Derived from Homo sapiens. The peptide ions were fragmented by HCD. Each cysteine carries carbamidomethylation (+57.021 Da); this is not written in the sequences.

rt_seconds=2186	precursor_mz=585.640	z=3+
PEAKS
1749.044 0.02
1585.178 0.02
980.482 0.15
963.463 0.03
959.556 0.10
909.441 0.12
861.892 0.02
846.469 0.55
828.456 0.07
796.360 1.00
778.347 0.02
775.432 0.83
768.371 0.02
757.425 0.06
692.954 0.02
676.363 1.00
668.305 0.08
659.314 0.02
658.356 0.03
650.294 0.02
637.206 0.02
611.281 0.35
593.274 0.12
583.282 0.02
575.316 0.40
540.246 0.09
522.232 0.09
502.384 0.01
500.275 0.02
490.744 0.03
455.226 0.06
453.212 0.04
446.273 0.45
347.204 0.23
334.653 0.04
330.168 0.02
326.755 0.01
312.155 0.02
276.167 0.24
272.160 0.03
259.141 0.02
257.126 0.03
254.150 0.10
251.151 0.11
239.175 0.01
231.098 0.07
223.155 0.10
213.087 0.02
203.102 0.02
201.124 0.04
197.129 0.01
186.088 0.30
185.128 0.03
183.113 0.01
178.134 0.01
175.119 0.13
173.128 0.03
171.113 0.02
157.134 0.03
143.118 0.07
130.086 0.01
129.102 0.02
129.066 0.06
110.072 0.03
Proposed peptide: HISDSAGQLAVTEVATR
Chance of being right: 99%
Also possible: none close
Modified residues: none; Formula: C73H123N23O27; Calculated mass: 1753.8959 Da; Cleavages seen: 14 of 16; Source protein: Advillin (AVIL, O75366); Protein's organism: Homo sapiens; Order taken from the database: H1-I2, S3-D4
What each peak is: {"175.119": "y1", "276.167": "y2", "347.204": "y3", "446.273": "y4", "575.316": "y5", "676.363": "y6", "775.432": "y7", "846.469": "y8", "959.556": "y9", "251.151": "b2", "453.212": "b4", "540.246": "b5", "611.281": "b6", "668.305": "b7", "334.653": "b7²⁺", "796.360": "b8", "909.441": "b9", "455.226": "b9²⁺", "980.482": "b10", "490.744": "b10²⁺", "259.141": "y2-NH3", "658.356": "y6-H2O", "330.168": "y6-NH3²⁺", "757.425": "y7-H2O", "828.456": "y8-H2O", "522.232": "b5-H2O", "593.274": "b6-H2O", "650.294": "b7-H2O", "778.347": "b8-H2O", "963.463": "b10-NH3", "223.155": "a2", "583.282": "a6", "129.066": "internal-AG", "143.118": "internal-AV-CO", "157.134": "internal-LA-CO", "171.113": "internal-AV", "173.128": "internal-IS-CO", "183.113": "internal-IS-H2O", "185.128": "internal-LA", "186.088": "internal-GQ", "201.124": "internal-IS", "203.102": "internal-TE-CO", "213.087": "internal-TE-H2O", "231.098": "internal-TE", "254.150": "internal-AVT-H2O", "257.126": "internal-AGQ", "272.160": "internal-AVT", "110.072": "H immonium"}